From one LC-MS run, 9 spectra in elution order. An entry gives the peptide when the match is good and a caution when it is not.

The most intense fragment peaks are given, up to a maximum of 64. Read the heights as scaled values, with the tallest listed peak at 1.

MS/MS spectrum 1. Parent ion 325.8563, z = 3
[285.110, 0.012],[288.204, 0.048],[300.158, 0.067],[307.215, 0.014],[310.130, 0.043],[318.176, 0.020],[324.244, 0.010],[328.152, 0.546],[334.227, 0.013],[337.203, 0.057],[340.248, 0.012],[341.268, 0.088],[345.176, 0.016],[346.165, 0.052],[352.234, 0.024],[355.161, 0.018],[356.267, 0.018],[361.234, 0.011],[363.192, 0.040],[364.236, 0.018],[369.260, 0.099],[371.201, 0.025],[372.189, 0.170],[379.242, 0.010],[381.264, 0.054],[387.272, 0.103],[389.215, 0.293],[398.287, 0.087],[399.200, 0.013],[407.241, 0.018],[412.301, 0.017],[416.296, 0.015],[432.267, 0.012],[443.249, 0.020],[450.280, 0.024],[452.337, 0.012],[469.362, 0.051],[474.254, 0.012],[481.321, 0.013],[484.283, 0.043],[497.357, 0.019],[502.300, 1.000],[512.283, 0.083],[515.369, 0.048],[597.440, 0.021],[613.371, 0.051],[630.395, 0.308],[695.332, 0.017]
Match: HAHKLRVD
How sure: high, 90%
Peak labels:
[285.110, 0.012] [none],[288.204, 0.048] [none],[300.158, 0.067] [none],[307.215, 0.014] [none],[310.130, 0.043] [none],[318.176, 0.020] [none],[324.244, 0.010] [none],[328.152, 0.546] [b(3)-H2O],[334.227, 0.013] [none],[337.203, 0.057] [none],[340.248, 0.012] [none],[341.268, 0.088] [none],[345.176, 0.016] [none],[346.165, 0.052] [b(3)],[352.234, 0.024] [none],[355.161, 0.018] [none],[356.267, 0.018] [none],[361.234, 0.011] [none],[363.192, 0.040] [none],[364.236, 0.018] [none],[369.260, 0.099] [internal LRV],[371.201, 0.025] [y(3)-H2O],[372.189, 0.170] [y(3)-NH3],[379.242, 0.010] [none],[381.264, 0.054] [none],[387.272, 0.103] [none],[389.215, 0.293] [y(3)],[398.287, 0.087] [internal KLR],[399.200, 0.013] [none],[407.241, 0.018] [none],[412.301, 0.017] [none],[416.296, 0.015] [none],[432.267, 0.012] [none],[443.249, 0.020] [none],[450.280, 0.024] [internal AHKL],[452.337, 0.012] [none],[469.362, 0.051] [none],[474.254, 0.012] [b(4)],[481.321, 0.013] [none],[484.283, 0.043] [none],[497.357, 0.019] [internal KLRV],[502.300, 1.000] [y(4)],[512.283, 0.083] [none],[515.369, 0.048] [none],[597.440, 0.021] [none],[613.371, 0.051] [y(5)-NH3],[630.395, 0.308] [y(5)],[695.332, 0.017] [none]

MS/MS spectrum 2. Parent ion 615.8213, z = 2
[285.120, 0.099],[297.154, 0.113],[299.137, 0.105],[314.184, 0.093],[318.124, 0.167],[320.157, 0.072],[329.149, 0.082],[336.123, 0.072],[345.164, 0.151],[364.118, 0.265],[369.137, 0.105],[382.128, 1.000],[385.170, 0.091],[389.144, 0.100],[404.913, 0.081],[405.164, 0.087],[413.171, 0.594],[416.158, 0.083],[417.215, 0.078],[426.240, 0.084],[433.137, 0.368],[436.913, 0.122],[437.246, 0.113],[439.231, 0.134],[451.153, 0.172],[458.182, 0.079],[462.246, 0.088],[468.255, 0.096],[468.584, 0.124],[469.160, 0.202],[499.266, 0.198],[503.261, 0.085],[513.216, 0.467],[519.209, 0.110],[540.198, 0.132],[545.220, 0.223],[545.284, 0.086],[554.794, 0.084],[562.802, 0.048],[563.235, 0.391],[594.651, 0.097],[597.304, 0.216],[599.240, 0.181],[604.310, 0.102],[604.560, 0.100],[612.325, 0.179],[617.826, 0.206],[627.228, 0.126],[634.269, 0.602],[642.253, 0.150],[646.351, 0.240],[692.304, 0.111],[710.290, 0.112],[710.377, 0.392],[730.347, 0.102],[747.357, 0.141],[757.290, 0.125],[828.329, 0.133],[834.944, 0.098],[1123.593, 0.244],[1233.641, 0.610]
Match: unassigned

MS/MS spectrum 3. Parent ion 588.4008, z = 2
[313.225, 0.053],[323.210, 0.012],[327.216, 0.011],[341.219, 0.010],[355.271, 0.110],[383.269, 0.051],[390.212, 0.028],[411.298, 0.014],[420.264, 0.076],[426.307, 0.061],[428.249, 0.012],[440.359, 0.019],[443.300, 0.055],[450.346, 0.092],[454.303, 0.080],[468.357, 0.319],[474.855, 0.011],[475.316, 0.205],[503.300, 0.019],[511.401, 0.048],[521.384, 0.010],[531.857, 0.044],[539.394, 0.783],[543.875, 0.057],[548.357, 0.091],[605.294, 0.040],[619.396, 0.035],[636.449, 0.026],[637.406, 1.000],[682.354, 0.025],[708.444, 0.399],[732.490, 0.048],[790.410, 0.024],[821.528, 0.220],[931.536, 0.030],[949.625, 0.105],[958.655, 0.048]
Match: IIKLAPPPKKA
How sure: very high, 99%
Peak labels:
[313.225, 0.053] [internal KLA],[323.210, 0.012] [internal PPK],[327.216, 0.011] [none],[341.219, 0.010] [none],[355.271, 0.110] [b(3)],[383.269, 0.051] [none],[390.212, 0.028] [none],[411.298, 0.014] [none],[420.264, 0.076] [internal PPPK],[426.307, 0.061] [internal IKLA],[428.249, 0.012] [none],[440.359, 0.019] [a(4)],[443.300, 0.055] [y(4)],[450.346, 0.092] [b(4)-H2O],[454.303, 0.080] [none],[468.357, 0.319] [b(4)],[474.855, 0.011] [none],[475.316, 0.205] [y(9) 2+],[503.300, 0.019] [none],[511.401, 0.048] [a(5)],[521.384, 0.010] [b(5)-H2O],[531.857, 0.044] [y(10) 2+],[539.394, 0.783] [b(5)],[543.875, 0.057] [b(10) 2+],[548.357, 0.091] [internal PPPKK],[605.294, 0.040] [none],[619.396, 0.035] [none],[636.449, 0.026] [b(6)],[637.406, 1.000] [y(6)],[682.354, 0.025] [none],[708.444, 0.399] [y(7)],[732.490, 0.048] [none],[790.410, 0.024] [none],[821.528, 0.220] [y(8)],[931.536, 0.030] [none],[949.625, 0.105] [y(9)],[958.655, 0.048] [b(9)]

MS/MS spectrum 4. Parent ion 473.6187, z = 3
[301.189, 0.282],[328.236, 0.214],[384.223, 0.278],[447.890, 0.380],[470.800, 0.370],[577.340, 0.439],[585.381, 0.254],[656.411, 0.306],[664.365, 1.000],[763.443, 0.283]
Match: LGKTGKAVSYLGPK
How sure: high, 90%
Peak labels:
[301.189, 0.282] [y(3)],[328.236, 0.214] [none],[384.223, 0.278] [none],[447.890, 0.380] [none],[470.800, 0.370] [none],[577.340, 0.439] [y(5)],[585.381, 0.254] [b(6)],[656.411, 0.306] [b(7)],[664.365, 1.000] [y(6)],[763.443, 0.283] [y(7)]

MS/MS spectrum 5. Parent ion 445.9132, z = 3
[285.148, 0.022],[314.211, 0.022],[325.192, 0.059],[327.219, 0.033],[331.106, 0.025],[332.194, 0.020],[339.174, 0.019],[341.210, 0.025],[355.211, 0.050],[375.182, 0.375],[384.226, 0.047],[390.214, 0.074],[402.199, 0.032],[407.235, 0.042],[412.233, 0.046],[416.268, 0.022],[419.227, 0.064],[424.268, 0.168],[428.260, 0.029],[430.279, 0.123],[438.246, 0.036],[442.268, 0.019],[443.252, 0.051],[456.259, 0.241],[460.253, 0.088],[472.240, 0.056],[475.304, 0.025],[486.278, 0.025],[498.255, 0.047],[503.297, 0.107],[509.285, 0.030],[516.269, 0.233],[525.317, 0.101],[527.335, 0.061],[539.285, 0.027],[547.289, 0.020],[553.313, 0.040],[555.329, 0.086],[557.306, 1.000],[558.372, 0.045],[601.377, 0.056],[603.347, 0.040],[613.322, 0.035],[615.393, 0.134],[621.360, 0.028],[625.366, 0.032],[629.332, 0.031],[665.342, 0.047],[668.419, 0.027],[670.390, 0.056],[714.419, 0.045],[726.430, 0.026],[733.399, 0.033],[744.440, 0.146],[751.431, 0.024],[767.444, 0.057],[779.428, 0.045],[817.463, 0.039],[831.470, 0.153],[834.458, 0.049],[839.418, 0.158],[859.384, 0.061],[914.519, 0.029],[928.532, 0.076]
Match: ARM[Oxidation]PPPLPARVD
How sure: very high, 99%
Peak labels:
[285.148, 0.022] [b(5) 2+],[314.211, 0.022] [none],[325.192, 0.059] [none],[327.219, 0.033] [none],[331.106, 0.025] [none],[332.194, 0.020] [none],[339.174, 0.019] [none],[341.210, 0.025] [none],[355.211, 0.050] [none],[375.182, 0.375] [b(3)],[384.226, 0.047] [y(7) 2+],[390.214, 0.074] [b(7) 2+],[402.199, 0.032] [none],[407.235, 0.042] [none],[412.233, 0.046] [none],[416.268, 0.022] [none],[419.227, 0.064] [none],[424.268, 0.168] [internal PARV],[428.260, 0.029] [none],[430.279, 0.123] [none],[438.246, 0.036] [none],[442.268, 0.019] [none],[443.252, 0.051] [none],[456.259, 0.241] [none],[460.253, 0.088] [y(4)],[472.240, 0.056] [b(4)],[475.304, 0.025] [none],[486.278, 0.025] [none],[498.255, 0.047] [internal RM[Oxidation]PP],[503.297, 0.107] [none],[509.285, 0.030] [none],[516.269, 0.233] [none],[525.317, 0.101] [none],[527.335, 0.061] [none],[539.285, 0.027] [none],[547.289, 0.020] [none],[553.313, 0.040] [none],[555.329, 0.086] [none],[557.306, 1.000] [y(5)],[558.372, 0.045] [none],[601.377, 0.056] [none],[603.347, 0.040] [none],[613.322, 0.035] [none],[615.393, 0.134] [none],[621.360, 0.028] [none],[625.366, 0.032] [none],[629.332, 0.031] [none],[665.342, 0.047] [none],[668.419, 0.027] [none],[670.390, 0.056] [y(6)],[714.419, 0.045] [none],[726.430, 0.026] [none],[733.399, 0.033] [none],[744.440, 0.146] [none],[751.431, 0.024] [a(7)],[767.444, 0.057] [y(7)],[779.428, 0.045] [b(7)],[817.463, 0.039] [none],[831.470, 0.153] [none],[834.458, 0.049] [none],[839.418, 0.158] [none],[859.384, 0.061] [none],[914.519, 0.029] [none],[928.532, 0.076] [none]

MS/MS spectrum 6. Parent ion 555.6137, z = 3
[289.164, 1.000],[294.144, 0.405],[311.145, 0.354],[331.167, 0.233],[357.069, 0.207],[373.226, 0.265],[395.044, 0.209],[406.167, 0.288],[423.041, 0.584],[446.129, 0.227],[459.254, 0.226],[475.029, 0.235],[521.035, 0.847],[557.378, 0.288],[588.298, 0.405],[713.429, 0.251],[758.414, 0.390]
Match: FEEPKFEAVEKPQS
How sure: high, 90%
Peak labels:
[289.164, 1.000] [none],[294.144, 0.405] [none],[311.145, 0.354] [none],[331.167, 0.233] [y(3)],[357.069, 0.207] [none],[373.226, 0.265] [internal PKF],[395.044, 0.209] [none],[406.167, 0.288] [b(3)],[423.041, 0.584] [none],[446.129, 0.227] [none],[459.254, 0.226] [y(4)],[475.029, 0.235] [none],[521.035, 0.847] [none],[557.378, 0.288] [none],[588.298, 0.405] [y(5)],[713.429, 0.251] [none],[758.414, 0.390] [y(7)]

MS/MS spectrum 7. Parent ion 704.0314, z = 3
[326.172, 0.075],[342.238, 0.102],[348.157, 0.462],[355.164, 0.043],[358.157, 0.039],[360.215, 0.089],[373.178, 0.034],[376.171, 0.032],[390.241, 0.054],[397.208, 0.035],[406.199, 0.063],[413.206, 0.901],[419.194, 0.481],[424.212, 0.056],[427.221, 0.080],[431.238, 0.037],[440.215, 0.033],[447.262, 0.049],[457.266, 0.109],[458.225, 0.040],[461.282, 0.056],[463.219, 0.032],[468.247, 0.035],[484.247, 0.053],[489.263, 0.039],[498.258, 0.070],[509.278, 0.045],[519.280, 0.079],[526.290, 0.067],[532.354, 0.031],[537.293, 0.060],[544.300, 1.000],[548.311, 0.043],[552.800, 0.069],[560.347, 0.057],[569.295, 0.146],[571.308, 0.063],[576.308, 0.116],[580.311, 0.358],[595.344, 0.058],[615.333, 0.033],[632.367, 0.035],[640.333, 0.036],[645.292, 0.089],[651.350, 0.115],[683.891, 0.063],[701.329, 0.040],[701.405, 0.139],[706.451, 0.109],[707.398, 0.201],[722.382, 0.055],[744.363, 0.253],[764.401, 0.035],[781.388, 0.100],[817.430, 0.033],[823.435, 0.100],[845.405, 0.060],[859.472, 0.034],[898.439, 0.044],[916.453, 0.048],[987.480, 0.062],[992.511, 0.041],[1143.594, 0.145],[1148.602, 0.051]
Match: FEAAPEVTAAPKPDAAPSIDL
How sure: very high, 99%
Peak labels:
[326.172, 0.075] [internal PEV],[342.238, 0.102] [none],[348.157, 0.462] [b(3)],[355.164, 0.043] [internal PDAA],[358.157, 0.039] [none],[360.215, 0.089] [y(3)],[373.178, 0.034] [none],[376.171, 0.032] [none],[390.241, 0.054] [none],[397.208, 0.035] [internal APEV],[406.199, 0.063] [none],[413.206, 0.901] [internal PSID],[419.194, 0.481] [b(4)],[424.212, 0.056] [none],[427.221, 0.080] [internal PEVT],[431.238, 0.037] [none],[440.215, 0.033] [none],[447.262, 0.049] [none],[457.266, 0.109] [none],[458.225, 0.040] [none],[461.282, 0.056] [none],[463.219, 0.032] [none],[468.247, 0.035] [none],[484.247, 0.053] [none],[489.263, 0.039] [none],[498.258, 0.070] [internal PEVTA],[509.278, 0.045] [internal PKPDA],[519.280, 0.079] [none],[526.290, 0.067] [y(5)-H2O],[532.354, 0.031] [none],[537.293, 0.060] [none],[544.300, 1.000] [y(5)],[548.311, 0.043] [none],[552.800, 0.069] [none],[560.347, 0.057] [none],[569.295, 0.146] [internal PEVTAA],[571.308, 0.063] [none],[576.308, 0.116] [none],[580.311, 0.358] [internal PKPDAA],[595.344, 0.058] [none],[615.333, 0.033] [y(6)],[632.367, 0.035] [none],[640.333, 0.036] [none],[645.292, 0.089] [b(6)],[651.350, 0.115] [none],[683.891, 0.063] [none],[701.329, 0.040] [none],[701.405, 0.139] [none],[706.451, 0.109] [none],[707.398, 0.201] [none],[722.382, 0.055] [none],[744.363, 0.253] [b(7)],[764.401, 0.035] [none],[781.388, 0.100] [none],[817.430, 0.033] [none],[823.435, 0.100] [none],[845.405, 0.060] [b(8)],[859.472, 0.034] [none],[898.439, 0.044] [none],[916.453, 0.048] [b(9)],[987.480, 0.062] [b(10)],[992.511, 0.041] [none],[1143.594, 0.145] [none],[1148.602, 0.051] [none]

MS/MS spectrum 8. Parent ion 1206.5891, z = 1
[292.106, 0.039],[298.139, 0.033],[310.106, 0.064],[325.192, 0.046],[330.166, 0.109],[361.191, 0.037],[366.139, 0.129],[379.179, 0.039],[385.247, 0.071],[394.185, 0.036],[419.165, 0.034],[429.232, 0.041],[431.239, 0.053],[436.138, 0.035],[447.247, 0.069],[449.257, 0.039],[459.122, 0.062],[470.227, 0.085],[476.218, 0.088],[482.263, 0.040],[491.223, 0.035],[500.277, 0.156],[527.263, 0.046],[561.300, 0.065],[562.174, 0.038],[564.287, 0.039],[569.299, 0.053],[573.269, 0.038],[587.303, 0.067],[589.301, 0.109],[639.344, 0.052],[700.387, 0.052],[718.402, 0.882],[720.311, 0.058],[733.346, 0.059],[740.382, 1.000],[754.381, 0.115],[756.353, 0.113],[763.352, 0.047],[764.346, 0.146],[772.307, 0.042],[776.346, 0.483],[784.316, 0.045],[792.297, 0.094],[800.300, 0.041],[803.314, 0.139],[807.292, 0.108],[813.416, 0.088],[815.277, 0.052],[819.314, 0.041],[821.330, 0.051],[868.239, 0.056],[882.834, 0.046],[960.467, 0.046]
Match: VM[Oxidation]FPANGNIDL
How sure: moderate, 75%
Peak labels:
[292.106, 0.039] [none],[298.139, 0.033] [none],[310.106, 0.064] [none],[325.192, 0.046] [none],[330.166, 0.109] [none],[361.191, 0.037] [none],[366.139, 0.129] [none],[379.179, 0.039] [none],[385.247, 0.071] [none],[394.185, 0.036] [b(3)],[419.165, 0.034] [none],[429.232, 0.041] [none],[431.239, 0.053] [none],[436.138, 0.035] [none],[447.247, 0.069] [none],[449.257, 0.039] [none],[459.122, 0.062] [none],[470.227, 0.085] [none],[476.218, 0.088] [none],[482.263, 0.040] [none],[491.223, 0.035] [b(4)],[500.277, 0.156] [none],[527.263, 0.046] [none],[561.300, 0.065] [none],[562.174, 0.038] [none],[564.287, 0.039] [none],[569.299, 0.053] [none],[573.269, 0.038] [none],[587.303, 0.067] [none],[589.301, 0.109] [none],[639.344, 0.052] [none],[700.387, 0.052] [none],[718.402, 0.882] [none],[720.311, 0.058] [none],[733.346, 0.059] [b(7)],[740.382, 1.000] [none],[754.381, 0.115] [none],[756.353, 0.113] [none],[763.352, 0.047] [none],[764.346, 0.146] [none],[772.307, 0.042] [none],[776.346, 0.483] [none],[784.316, 0.045] [none],[792.297, 0.094] [none],[800.300, 0.041] [none],[803.314, 0.139] [none],[807.292, 0.108] [none],[813.416, 0.088] [y(8)],[815.277, 0.052] [none],[819.314, 0.041] [none],[821.330, 0.051] [none],[868.239, 0.056] [none],[882.834, 0.046] [none],[960.467, 0.046] [b(9)]

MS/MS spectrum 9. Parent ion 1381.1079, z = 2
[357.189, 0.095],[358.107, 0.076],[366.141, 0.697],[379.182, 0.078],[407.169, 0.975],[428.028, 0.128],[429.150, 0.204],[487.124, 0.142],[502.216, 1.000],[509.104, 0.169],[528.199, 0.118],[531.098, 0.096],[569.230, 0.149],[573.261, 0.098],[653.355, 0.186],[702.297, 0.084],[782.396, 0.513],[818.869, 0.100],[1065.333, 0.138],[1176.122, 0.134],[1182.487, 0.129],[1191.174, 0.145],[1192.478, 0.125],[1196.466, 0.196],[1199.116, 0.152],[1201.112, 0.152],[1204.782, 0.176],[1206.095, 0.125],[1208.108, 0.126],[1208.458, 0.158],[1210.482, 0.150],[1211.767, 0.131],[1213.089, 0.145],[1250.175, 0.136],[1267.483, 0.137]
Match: AEEPLIEPLM[Oxidation]EPEGESYEEAPQEE
How sure: high, 90%
Peak labels:
[357.189, 0.095] [none],[358.107, 0.076] [none],[366.141, 0.697] [none],[379.182, 0.078] [none],[407.169, 0.975] [none],[428.028, 0.128] [none],[429.150, 0.204] [none],[487.124, 0.142] [none],[502.216, 1.000] [y(4)],[509.104, 0.169] [none],[528.199, 0.118] [none],[531.098, 0.096] [none],[569.230, 0.149] [none],[573.261, 0.098] [y(5)],[653.355, 0.186] [b(6)],[702.297, 0.084] [y(6)],[782.396, 0.513] [b(7)],[818.869, 0.100] [none],[1065.333, 0.138] [none],[1176.122, 0.134] [none],[1182.487, 0.129] [none],[1191.174, 0.145] [none],[1192.478, 0.125] [y(10)-H2O],[1196.466, 0.196] [none],[1199.116, 0.152] [none],[1201.112, 0.152] [none],[1204.782, 0.176] [none],[1206.095, 0.125] [none],[1208.108, 0.126] [none],[1208.458, 0.158] [none],[1210.482, 0.150] [y(10)],[1211.767, 0.131] [none],[1213.089, 0.145] [none],[1250.175, 0.136] [none],[1267.483, 0.137] [none]

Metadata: Biological source: Camelus dromedarius. Seasonal peptidomics of the dromedary camel supraoptic nucleus, part of a study linking hypothalamo-neurohypophyseal system adaptation to summer dehydration. Tissue extracts from summer (n=3) and winter (n=4) animals were pooled by season, fractionated by HPLC, and peptide-containing fractions were characterized by LC-MS/MS for qualitative comparison. The sample: run type: fraction series; material: supraoptic nucleus; setting: winter; extract: aqueous 2,5-dihydroxybenzoic acid extract, C18 HPLC fraction. Sample preparation did not include digestion with a protease. The spectra were recorded on impact HD.